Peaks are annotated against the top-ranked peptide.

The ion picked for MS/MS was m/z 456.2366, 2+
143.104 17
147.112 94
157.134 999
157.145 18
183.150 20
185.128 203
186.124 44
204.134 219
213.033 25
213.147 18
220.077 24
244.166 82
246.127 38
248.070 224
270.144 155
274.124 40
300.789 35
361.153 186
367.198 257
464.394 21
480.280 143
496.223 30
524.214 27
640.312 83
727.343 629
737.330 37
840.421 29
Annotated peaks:
* 147.112 = y1+
* 204.134 = y2+
* 367.198 = y3+
* 480.280 = y4+
* 640.312 = y5+
* 727.343 = y6+
* 840.421 = y7+
* 185.128 = b2+
* 186.124 = y2-H2O+
* 157.134 = a2+
* 244.166 = a3+
* 220.077 = internal SC[Carbamidomethyl]-CO
* 246.127 = internal C[Carbamidomethyl]L-CO
* 248.070 = internal SC[Carbamidomethyl]
* 274.124 = internal C[Carbamidomethyl]L
* 361.153 = internal LSC[Carbamidomethyl]
* 524.214 = internal SC[Carbamidomethyl]LY
Match: ALSC[Carbamidomethyl]LYGK
Estimated confidence: 99%
Calculated mass: 910.4582 Da
Error: +0.4 ppm
Intensity explained: 90%
Bonds covered: 7 of 7
Observed mass: 910.459 Da
Residues the ladder does not order: none

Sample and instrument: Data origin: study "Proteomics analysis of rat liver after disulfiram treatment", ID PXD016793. Source organism: Rattus norvegicus. Sample conditions: strain: Sprague-Dawley; material: liver; treatment: none (standard diet alone); dose: 0 mg/kg body weight; medium: standard diet; time: 12 weeks. The proteins underwent trypsin digestion. Measured on Q Exactive (HCD).